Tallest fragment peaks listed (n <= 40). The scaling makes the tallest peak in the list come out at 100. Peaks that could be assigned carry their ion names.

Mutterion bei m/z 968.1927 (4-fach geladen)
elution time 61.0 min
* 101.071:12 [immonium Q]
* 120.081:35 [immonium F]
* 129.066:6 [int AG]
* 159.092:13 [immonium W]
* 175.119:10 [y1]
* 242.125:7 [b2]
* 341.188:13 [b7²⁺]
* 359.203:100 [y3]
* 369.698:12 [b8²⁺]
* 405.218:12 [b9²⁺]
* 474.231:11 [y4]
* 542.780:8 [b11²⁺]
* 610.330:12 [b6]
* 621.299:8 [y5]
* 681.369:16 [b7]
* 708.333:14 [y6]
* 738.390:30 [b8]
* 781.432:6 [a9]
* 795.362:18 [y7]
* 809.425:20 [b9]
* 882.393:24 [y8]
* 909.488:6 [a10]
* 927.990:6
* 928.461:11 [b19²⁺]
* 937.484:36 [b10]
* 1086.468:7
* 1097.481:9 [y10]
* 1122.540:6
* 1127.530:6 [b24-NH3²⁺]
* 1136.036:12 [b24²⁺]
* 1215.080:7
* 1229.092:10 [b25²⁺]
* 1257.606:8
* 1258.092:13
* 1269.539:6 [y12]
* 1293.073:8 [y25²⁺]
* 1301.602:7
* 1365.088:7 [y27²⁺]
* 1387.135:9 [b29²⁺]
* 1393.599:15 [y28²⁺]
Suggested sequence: (+27.99)-GRPASLAGAQFGGSGLEDRPSSGSWGSGDQSSSSFDPSR [0.85]
Modifications: formylation on the N-terminus
Chemical formula: C160H241N51O62
Error: +3.7 ppm
Explained intensity: 91%
Cleavages seen: 21 of 38
Neutral mass: 3868.742 Da
Order taken from the database: G1-R2, P3-L6, G13-S14, G15-R19, P20-S24, G26-S27, G28-D29, Q30-S31, P37-S38

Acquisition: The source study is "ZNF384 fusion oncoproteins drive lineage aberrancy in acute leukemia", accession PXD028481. Sample species: Homo sapiens. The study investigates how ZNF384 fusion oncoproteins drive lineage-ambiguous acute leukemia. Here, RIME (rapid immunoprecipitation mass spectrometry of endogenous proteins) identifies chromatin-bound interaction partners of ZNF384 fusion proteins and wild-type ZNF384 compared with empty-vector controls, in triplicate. Enzyme: trypsin. MS/MS on Q Exactive, fragmentation by HCD.